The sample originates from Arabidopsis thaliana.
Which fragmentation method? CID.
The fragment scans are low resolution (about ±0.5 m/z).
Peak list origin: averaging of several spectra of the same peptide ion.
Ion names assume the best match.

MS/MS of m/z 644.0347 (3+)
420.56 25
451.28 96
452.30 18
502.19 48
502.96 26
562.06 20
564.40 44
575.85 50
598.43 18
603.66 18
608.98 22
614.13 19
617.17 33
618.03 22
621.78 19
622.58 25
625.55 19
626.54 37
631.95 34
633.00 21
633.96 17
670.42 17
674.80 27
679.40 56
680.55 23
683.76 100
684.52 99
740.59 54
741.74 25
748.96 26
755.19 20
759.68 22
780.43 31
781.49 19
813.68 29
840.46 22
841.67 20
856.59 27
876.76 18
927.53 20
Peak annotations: 451.28 = y1; 452.30 = y1 isotope; 502.19 = b6^2+; 564.40 = y2; 575.85 = b7^2+; 626.54 = b8^2+; 670.42 = b3; 674.80 = b9-H2O^2+; 679.40 = y3; 680.55 = y3 isotope; 683.76 = b9^2+; 740.59 = b10^2+; 780.43 = y4; 781.49 = y4 isotope; 840.46 = b5; 927.53 = y5
Call: [iTRAQ8plex]-HLDGIYFTDLK[iTRAQ8plex]
Match confidence: 99%
Could also be: none
Mods: an iTRAQ 8-plex tag on the N-terminus and an iTRAQ 8-plex tag on K11 | Backbone bonds with an ion: 7 of 10 | Order not shown by the fragments: H1-D3, G4-I5